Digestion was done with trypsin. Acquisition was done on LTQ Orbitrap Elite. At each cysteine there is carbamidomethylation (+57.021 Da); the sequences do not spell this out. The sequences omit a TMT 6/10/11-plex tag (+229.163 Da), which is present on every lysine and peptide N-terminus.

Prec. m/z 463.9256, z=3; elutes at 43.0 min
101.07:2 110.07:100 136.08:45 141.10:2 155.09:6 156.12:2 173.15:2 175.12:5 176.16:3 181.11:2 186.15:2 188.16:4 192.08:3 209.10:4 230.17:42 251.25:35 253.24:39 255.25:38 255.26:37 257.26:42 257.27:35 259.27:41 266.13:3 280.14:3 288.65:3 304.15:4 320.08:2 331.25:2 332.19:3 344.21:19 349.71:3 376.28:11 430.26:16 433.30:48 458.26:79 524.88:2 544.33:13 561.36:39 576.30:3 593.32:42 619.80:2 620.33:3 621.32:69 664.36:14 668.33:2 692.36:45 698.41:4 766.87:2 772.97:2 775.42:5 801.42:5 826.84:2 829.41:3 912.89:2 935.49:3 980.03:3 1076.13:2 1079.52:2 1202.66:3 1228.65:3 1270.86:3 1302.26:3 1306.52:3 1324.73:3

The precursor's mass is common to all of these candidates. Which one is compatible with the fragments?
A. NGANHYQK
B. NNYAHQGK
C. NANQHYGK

Pick B, NNYAHQGK. b and y ions matched in the spectrum: 2 for A, 10 for B and 3 for C.

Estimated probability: 0.99
Fragment matches:
376.28: y1
433.30: y2
561.36: y3
698.41: y4
349.71: y4++
344.21: b1
458.26: b2
621.32: b3
692.36: b4
829.41: b5
544.33: y3-NH3
430.26: a2
593.32: a3
664.36: a4
801.42: a5
181.11: internal-AH-CO
209.10: internal-AH
266.13: internal-HQ
101.07: imm(Q)
110.07: imm(H)
136.08: imm(Y)
230.17: cleaved tag